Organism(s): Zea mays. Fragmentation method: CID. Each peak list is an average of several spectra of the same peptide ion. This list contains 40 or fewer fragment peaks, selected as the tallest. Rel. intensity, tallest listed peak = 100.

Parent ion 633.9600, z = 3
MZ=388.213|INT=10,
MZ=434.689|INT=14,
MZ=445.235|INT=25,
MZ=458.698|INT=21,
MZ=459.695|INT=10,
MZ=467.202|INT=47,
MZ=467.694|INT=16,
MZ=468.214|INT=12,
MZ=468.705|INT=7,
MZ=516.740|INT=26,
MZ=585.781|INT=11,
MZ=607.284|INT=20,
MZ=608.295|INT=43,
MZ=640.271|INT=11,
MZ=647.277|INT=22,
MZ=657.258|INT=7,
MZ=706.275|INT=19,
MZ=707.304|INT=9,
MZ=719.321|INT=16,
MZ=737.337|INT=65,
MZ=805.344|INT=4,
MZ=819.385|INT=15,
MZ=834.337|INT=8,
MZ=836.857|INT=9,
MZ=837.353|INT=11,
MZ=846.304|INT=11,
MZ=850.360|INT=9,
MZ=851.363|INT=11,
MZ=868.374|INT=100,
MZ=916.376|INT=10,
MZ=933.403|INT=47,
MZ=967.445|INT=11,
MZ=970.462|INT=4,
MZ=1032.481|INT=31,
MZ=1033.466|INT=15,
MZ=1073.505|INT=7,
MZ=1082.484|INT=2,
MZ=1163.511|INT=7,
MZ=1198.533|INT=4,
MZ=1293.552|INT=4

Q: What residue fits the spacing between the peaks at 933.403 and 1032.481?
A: The two peaks differ by 99.078; this matches valine (V), residue mass 99.068.

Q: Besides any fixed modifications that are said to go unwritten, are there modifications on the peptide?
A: The answer is no.

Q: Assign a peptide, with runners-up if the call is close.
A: VQNHQPNDVMEYGGSPK (confidence 0.99)

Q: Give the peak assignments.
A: 388.213 -> y4 | 434.689 -> y8²⁺ | 445.235 -> y5 | 458.698 -> b8-NH3²⁺ | 467.202 -> b8²⁺ | 516.740 -> b9²⁺ | 607.284 -> b5 | 608.295 -> y6 | 647.277 -> y12²⁺ | 719.321 -> y7-H2O | 737.337 -> y7 | 836.857 -> y15²⁺ | 837.353 -> y15²⁺ iso1 | 850.360 -> y8-H2O | 851.363 -> y8-NH3 | 868.374 -> y8 | 916.376 -> b8-NH3 | 933.403 -> b8 | 967.445 -> y9 | 1032.481 -> b9 | 1082.484 -> y10 | 1163.511 -> b10 | 1293.552 -> y12

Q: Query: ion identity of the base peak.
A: The peak at m/z 868.374 is assigned to y8, which represents the last 8 residues (MEYGGSPK), charge 1+.

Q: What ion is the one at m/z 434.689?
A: What appears at m/z 434.689 is y8²⁺, namely the last 8 residues (MEYGGSPK), charge 2+.